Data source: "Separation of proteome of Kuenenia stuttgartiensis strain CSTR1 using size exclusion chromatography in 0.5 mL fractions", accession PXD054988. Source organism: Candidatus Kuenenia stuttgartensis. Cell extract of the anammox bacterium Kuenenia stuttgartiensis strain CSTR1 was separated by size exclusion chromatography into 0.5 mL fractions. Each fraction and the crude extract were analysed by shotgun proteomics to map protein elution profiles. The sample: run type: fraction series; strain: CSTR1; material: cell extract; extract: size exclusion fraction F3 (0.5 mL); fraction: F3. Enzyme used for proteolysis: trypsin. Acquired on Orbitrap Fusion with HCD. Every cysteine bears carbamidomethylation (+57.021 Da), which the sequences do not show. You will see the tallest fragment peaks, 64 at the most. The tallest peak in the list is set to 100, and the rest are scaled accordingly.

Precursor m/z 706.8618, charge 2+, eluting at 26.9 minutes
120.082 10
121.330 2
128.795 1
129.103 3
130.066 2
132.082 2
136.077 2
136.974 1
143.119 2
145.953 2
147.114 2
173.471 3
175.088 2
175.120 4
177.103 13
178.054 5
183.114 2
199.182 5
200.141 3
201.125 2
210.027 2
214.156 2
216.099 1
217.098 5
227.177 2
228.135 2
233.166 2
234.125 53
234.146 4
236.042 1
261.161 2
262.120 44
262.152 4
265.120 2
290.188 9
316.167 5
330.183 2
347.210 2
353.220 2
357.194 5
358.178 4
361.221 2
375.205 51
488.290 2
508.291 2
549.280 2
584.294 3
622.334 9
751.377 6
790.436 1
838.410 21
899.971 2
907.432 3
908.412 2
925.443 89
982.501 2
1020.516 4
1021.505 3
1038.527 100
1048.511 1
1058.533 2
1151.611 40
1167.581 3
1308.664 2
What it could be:
  NFIISSENFVSR, near certain
Molecular formula: C63H97N17O20 | Calculated mass: 1411.7096 Da | Precursor mass error: -0.4 ppm | Intensity explained: 83% | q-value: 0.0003 | Residues the ladder does not order: N1-F2
Ion assignments: 175.120 y1; 262.152 y2; 361.221 y3; 508.291 y4; 622.334 y5; 751.377 y6; 838.410 y7; 925.443 y8; 1038.527 y9; 1151.611 y10; 262.120 b2; 375.205 b3; 488.290 b4; 907.432 y8-18; 908.412 y8-17; 1020.516 y9-18; 1021.505 y9-17; 357.194 b3-18; 358.178 b3-17; 234.125 a2; 347.210 a3; 183.114 int. IS-18; 199.182 int. II-28; 201.125 int. IS; 227.177 int. II; 233.166 int. FI-28; 261.161 int. FI; 120.082 F immonium